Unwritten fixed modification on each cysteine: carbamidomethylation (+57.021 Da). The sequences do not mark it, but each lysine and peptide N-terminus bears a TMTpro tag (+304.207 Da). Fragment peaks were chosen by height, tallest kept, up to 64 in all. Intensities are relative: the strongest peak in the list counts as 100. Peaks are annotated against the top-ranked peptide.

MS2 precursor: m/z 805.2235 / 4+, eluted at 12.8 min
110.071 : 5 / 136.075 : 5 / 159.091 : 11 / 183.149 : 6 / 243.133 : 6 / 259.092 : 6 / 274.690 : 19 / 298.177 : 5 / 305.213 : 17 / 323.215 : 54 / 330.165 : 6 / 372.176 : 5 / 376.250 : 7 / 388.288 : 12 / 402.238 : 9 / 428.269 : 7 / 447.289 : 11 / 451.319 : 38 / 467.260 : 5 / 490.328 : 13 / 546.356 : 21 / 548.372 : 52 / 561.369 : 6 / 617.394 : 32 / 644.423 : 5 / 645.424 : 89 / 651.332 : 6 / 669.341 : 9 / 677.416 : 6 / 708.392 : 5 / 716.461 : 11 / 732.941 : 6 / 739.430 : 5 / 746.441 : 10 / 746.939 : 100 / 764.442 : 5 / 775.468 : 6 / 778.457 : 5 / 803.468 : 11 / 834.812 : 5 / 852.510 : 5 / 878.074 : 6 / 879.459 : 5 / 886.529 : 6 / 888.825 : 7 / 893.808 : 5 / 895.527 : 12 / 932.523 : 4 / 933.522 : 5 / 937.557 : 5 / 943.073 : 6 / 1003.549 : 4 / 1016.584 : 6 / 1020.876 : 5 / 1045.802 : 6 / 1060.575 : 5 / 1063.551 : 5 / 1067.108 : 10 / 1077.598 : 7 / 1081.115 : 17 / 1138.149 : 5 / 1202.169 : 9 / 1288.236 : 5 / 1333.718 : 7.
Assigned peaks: 451.319 (y1); 548.372 (y2); 274.690 (y2(2+)); 645.424 (y3); 323.215 (y3(2+)); 716.461 (y4); 376.250 (b1); 447.289 (b2); 546.356 (b3); 617.394 (b4); 803.468 (b5); 932.523 (b6); 1003.549 (b7); 1060.575 (b8); 746.939 (b9(2+)); 895.527 (b12(2+)); 1016.584 (b14(2+)); 1081.115 (b15(2+)); 1202.169 (b17(2+)); 886.529 (b12-H2O(2+)); 943.073 (b13-H2O(2+)); 243.133 (internal IE); 259.092 (internal EE); 298.177 (internal PLS); 330.165 (internal SIE); 372.176 (internal IEE); 490.328 (internal GK); 561.369 (internal AGK); 669.341 (internal PLSIEE); 159.091 (immonium W); 305.213 (tag ion); 933.522 (b6 isotope)
Suggested sequence: AAVAWEAGKPLSIEEIEVAPPK
P(correct): 99%
Alternative assignments: -
PTMs: only the fixed ones | Elemental formula: C130[13C]21H244N28[15N]6O41 | Share of listed intensity explained: 76% | Cleavages seen: 17 of 21 | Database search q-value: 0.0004 | Organism: Homo sapiens | Precursor neutral mass: 3216.865 Da | Residues the ladder does not order: P10-S12, I13-E14, I16-E17

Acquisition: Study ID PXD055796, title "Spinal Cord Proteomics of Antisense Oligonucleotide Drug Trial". Material from Homo sapiens was analysed. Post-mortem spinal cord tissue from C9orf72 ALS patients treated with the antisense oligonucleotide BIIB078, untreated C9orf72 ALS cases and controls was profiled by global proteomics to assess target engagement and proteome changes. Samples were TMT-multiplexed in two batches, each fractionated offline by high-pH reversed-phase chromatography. Sample conditions: run type: fraction series; material: spinal cord tissue; extract: high-pH reversed-phase peptide fraction; fraction: 05. Protease: trypsin. The spectra come from Orbitrap Astral, and fragmentation was by HCD.